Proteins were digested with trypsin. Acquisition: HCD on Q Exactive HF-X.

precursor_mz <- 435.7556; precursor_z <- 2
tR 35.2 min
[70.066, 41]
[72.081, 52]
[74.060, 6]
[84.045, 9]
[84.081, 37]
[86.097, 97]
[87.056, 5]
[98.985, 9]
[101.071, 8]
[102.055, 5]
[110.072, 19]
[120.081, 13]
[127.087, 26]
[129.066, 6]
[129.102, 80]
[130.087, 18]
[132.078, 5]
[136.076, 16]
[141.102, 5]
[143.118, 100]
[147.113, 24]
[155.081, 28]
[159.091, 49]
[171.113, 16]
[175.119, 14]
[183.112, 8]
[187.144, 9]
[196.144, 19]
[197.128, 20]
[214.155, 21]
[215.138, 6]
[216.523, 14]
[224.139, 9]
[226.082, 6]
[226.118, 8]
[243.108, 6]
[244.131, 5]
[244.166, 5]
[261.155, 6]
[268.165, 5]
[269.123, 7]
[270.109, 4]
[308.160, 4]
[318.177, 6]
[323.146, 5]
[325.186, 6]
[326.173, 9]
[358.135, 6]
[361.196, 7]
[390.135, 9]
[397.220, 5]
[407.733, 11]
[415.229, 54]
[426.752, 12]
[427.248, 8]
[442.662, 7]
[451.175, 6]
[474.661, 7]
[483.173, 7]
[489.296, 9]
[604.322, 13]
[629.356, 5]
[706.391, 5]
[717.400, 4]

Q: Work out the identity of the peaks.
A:
| m/z | ion |
|---|---|
| 147.113 | y1 |
| 261.155 | y2 |
| 318.177 | y3 |
| 415.229 | y4 |
| 629.356 | y6 |
| 129.102 | y1-H2O |
| 130.087 | y1-NH3 |
| 244.131 | y2-NH3 |
| 397.220 | y4-H2O |
| 224.139 | b2-H2O |
| 325.186 | b3-H2O |
| 326.173 | b3-NH3 |
| 706.391 | b7-H2O |
| 101.071 | a1 |
| 214.155 | a2 |
| 426.752 | precursor-H2O^2 |
| 269.123 | int. PGN |
| 70.066 | imm. P |
| 74.060 | imm. T |
| 84.045 | imm. Q-NH3 |
| 84.081 | imm. K-NH3 |
| 86.097 | imm. L/I |
| 87.056 | imm. N |

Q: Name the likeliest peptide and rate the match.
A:
1) QITLPGNK (prob. 99%)
Likely also present: GPLDKWR [z=2] - b2 155.081, y1 175.119, b3 268.165, y2 361.196, y3 489.296, y4 604.322, y5 717.400